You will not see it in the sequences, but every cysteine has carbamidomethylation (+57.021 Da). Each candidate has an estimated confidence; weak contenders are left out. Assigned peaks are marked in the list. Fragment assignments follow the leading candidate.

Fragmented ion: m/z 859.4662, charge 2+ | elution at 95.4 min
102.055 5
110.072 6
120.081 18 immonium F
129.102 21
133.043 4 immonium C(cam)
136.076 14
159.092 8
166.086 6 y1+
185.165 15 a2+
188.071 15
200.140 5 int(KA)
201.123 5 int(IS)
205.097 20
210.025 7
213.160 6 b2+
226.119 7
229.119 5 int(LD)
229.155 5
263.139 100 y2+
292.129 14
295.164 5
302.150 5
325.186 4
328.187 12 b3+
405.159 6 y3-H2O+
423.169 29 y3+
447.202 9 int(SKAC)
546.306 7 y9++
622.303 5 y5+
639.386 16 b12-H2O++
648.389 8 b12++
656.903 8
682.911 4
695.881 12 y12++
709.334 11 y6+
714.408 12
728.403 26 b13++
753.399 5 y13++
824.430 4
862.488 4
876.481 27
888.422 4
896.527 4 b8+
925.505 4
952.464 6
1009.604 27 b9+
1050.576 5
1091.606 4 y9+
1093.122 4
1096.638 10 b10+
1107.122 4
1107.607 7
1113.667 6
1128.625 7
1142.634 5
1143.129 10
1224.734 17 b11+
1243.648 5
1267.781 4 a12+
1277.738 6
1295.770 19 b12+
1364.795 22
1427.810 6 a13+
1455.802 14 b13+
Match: VLDLADRLISKACPF, probability 99%
Modified residues: only the fixed ones
Formula: C77H128N20O22S
Monoisotopic mass: 1716.9233 Da
Mass error: -3.2 ppm
Backbone bonds with an ion: 10 of 14
Source protein: E3 ubiquitin-protein ligase MARCHF5 (MARCHF5, Q9NX47)
Location: 85-99

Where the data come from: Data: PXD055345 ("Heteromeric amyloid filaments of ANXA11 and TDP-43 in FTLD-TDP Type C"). Sample organism: Homo sapiens. Sample conditions: material: prefrontal cortex, sarkosyl-insoluble filament extract; clinical group: FTLD-TDP type C; extract: sarkosyl-insoluble, chymotrypsin digest; fraction: 3. The protein sample was treated with chymotrypsin for digestion. MS instrument: Q Exactive Plus | fragmentation: HCD.